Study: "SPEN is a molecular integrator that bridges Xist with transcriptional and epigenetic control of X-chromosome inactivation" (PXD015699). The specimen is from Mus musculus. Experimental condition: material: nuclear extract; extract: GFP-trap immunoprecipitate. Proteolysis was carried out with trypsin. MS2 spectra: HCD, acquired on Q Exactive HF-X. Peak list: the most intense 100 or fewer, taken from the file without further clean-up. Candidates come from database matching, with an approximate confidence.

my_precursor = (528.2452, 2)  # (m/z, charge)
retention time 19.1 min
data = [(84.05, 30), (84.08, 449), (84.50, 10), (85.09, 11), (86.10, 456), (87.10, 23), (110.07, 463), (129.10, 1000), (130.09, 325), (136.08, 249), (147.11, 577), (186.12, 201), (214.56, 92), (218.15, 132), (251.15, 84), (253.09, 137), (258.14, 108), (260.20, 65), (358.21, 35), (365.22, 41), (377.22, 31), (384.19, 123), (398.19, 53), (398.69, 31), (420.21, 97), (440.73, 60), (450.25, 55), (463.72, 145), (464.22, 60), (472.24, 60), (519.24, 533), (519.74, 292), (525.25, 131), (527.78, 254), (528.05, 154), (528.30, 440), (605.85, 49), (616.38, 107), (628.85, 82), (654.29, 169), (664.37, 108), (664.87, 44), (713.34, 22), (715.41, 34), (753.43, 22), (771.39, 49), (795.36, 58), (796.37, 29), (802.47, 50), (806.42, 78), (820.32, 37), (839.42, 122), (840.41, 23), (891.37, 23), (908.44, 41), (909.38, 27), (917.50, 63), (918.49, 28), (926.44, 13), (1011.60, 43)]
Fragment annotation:
129.10 → y1-18
147.11 → y1
519.24 → parent-18(2+)
84.08 → K-17 immonium
130.09 → y1-17
519.74 → parent-18(2+) M+1
654.29 → y6
463.72 → y9(2+)
218.15 → y2
525.25 → y5
384.19 → b4-18
839.42 → y8
420.21 → y8(2+)
464.22 → y9(2+) M+1
365.22 → y3
820.32 → b8-18
84.05 → E-18 immonium
909.38 → b9
891.37 → b9-18
926.44 → y9
85.09 → K-17 immonium M+1
Interpretation: ESGKEGCFAK
Confidence in the match: 99%
PTMs: none
Chemical formula: C44H70N12O16S
Theoretical neutral mass: 1054.4753 Da
Error: +0.5 ppm
Intensity explained: 52%
Bond coverage: 7 of 9
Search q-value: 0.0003
Precursor neutral mass: 1054.476 Da